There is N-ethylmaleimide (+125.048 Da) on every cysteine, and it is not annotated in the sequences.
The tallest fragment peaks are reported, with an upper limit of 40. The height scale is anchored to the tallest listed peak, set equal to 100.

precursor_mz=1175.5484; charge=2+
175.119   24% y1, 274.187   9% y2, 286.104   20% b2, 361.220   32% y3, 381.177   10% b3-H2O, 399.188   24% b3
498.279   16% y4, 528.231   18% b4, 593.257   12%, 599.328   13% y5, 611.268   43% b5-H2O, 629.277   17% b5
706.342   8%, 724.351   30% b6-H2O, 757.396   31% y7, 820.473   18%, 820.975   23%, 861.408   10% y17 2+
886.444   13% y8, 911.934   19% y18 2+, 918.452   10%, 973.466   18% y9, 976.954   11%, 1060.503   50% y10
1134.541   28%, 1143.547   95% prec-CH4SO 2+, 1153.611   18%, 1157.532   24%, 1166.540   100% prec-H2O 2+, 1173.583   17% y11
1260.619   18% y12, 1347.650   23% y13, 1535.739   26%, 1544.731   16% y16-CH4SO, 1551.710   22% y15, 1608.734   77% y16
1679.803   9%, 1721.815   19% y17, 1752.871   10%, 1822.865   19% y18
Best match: [Acetyl]-ENLETLGGM[Oxidation]SSISSEGTTHSVR
Posterior probability: 90%
Could also be: none
Theoretical neutral mass: 2349.0754 Da
Explained intensity: 80%
Precursor neutral mass: 2349.082 Da
Stretches of unproven order: E1-N2, G8-M9, G16-T17

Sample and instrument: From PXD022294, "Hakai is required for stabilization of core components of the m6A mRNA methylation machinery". Biological source: Drosophila melanogaster. Sample conditions: strain: S2R+; material: cells; silac mix: Hakai knockdown (heavy) vs lacZ control knockdown (light), forward. Digestion protease: trypsin. Peptides were fragmented with HCD and the spectra were recorded on Q Exactive Plus.